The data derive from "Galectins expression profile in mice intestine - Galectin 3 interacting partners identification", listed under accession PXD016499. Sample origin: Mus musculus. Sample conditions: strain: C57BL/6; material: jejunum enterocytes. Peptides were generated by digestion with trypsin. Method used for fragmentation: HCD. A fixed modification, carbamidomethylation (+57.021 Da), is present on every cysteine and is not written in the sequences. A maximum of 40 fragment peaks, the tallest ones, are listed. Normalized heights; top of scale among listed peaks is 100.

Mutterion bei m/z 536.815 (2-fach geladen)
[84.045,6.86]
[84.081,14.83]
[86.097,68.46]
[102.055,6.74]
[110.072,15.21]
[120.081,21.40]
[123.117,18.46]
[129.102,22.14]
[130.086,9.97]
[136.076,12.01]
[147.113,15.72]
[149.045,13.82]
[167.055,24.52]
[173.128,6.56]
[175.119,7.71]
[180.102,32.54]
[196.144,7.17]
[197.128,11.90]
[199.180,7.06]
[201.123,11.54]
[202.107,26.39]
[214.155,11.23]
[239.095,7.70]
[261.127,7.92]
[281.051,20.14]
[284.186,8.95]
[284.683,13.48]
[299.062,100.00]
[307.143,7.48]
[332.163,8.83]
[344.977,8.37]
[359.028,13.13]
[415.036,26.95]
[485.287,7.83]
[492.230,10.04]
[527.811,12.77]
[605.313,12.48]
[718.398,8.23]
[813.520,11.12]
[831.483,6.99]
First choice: QLLLLSEEK
Probability correct: 0.99
Runners-up: none found
Modified residues: none | Explained intensity: 31% | Bond coverage: 5 of 8 | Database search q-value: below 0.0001 | Order taken from the database: Q1-L2, S6-E8
Peak annotations: 84.045 immonium E-H2O, 84.081 immonium K-NH3, 86.097 immonium L/I, 102.055 immonium E, 129.102 y1-H2O, 130.086 y1-NH3, 147.113 y1, 214.155 a2, 492.230 y4, 527.811 p-H2O++, 605.313 y5, 718.398 y6, 831.483 y7